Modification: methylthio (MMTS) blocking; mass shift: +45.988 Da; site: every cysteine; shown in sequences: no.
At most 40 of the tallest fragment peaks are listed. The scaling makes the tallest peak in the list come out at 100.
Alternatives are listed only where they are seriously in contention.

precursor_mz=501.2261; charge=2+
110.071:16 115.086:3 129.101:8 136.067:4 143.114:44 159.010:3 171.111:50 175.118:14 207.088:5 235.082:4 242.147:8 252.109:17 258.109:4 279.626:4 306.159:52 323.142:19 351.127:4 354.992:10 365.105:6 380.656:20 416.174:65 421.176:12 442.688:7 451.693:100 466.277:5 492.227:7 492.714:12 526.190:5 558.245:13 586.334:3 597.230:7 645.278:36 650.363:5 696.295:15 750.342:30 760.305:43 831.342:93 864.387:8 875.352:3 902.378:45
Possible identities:
#1 VAADSHDMR, firm, 99%
Chemical formula: C39H64N14O15S
Theoretical neutral mass: 1000.4396 Da
Share of listed intensity explained: 77%
Bond coverage: 7 of 8
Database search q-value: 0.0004
Measured neutral mass: 1000.438 Da
Assigned peaks:
y8++ 451.693
y7 831.342
y7++ 416.174
y2 306.159
b2 171.111
y8 902.378
y6 760.305
y5 645.278
y6++ 380.656
y5++ 323.142
H immonium 110.071
b7 696.295
y1 175.118
y4 558.245
precursor-NH3++ 492.714
b3 242.147
precursor-H2O++ 492.227
y8-H2O++ 442.688
internal AAD 258.109
y4++ 279.626

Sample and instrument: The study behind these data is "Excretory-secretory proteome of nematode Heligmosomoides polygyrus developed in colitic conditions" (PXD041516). In terms of species, the sample is from Heligmosomoides polygyrus bakeri. The sample: material: excretory-secretory products; time: L4 stage (6 days post infection). Proteolytic enzyme: trypsin. The peptides were measured on LTQ Orbitrap Elite.